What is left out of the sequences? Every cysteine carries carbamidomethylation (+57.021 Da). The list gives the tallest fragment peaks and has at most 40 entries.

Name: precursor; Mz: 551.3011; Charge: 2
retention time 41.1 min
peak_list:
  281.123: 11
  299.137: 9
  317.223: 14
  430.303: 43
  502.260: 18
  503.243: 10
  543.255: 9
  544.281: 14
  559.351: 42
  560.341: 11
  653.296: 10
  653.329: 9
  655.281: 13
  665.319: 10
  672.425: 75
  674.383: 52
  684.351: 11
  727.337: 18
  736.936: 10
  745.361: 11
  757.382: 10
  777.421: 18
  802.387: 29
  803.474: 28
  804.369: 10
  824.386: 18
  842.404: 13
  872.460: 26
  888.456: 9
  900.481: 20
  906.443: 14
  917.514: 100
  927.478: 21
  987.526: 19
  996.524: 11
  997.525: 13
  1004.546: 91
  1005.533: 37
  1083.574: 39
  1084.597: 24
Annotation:
317.223: y3 +GIK
430.303: y4 +L
559.351: y5 +E
672.425: y6 +L
803.474: y7 +M
917.514: y8 +N
1004.546: y9 +S
299.137: b3 +PSN
543.255: b5 +ML
842.404: b8 +ELG
900.481: y8-NH3
987.526: y9-NH3
281.123: b3-H2O
655.281: b6-NH3
824.386: b8-H2O
Peptide matches:
#1 PSNMLELGIK (confidence 0.99)
Modifications: none | Formula: C48H84N12O15S | Calculated monoisotopic mass: 1100.5900 Da | Intensity explained: 53% | Measured neutral mass: 1100.588 Da | Residues the ladder does not order: I9-K10

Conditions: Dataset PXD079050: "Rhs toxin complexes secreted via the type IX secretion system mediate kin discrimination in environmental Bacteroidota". This sample is of Chryseobacterium nematophagum origin. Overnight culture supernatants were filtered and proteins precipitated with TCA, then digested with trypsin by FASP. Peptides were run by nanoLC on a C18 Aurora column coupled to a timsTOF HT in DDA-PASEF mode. Conditions of this sample: material: culture supernatant (secreted proteins); genotype: wild type; time: overnight culture; extract: TCA precipitation. Protein digestion was performed with trypsin. The data come from timsTOF HT.